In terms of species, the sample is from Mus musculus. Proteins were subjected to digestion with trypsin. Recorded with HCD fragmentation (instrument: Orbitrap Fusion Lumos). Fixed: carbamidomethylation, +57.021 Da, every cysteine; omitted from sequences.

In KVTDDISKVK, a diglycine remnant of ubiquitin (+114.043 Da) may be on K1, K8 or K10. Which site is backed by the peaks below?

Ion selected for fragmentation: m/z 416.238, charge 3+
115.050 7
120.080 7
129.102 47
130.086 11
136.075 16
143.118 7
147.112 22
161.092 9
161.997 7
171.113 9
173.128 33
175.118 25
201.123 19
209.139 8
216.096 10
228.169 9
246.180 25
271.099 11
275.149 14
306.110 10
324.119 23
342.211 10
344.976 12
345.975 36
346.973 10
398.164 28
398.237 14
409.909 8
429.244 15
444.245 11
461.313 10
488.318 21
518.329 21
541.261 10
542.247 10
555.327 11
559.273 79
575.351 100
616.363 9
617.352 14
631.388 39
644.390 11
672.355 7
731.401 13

The site is K8: KVTDDISK[GG]VK. Agreement with y1+ at 147.112 and y2+ at 246.180 is found for K8 but not for K10. K8 fits y3+ at 488.318, b5+ at 559.273 and y4+ at 575.351; the alternative, K1, fails to.

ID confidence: 99%
Ion assignments: y4+ at 575.351, b5+ at 559.273, y1-H2O+ at 129.102, y2+ at 246.180, y1+ at 147.112, y3+ at 488.318, int SK[GG]V at 429.244, y1-NH3+ at 130.086, b4+ at 444.245, b5-NH3+ at 542.247, b5-H2O+ at 541.261, b2+ at 228.169, b6+ at 672.355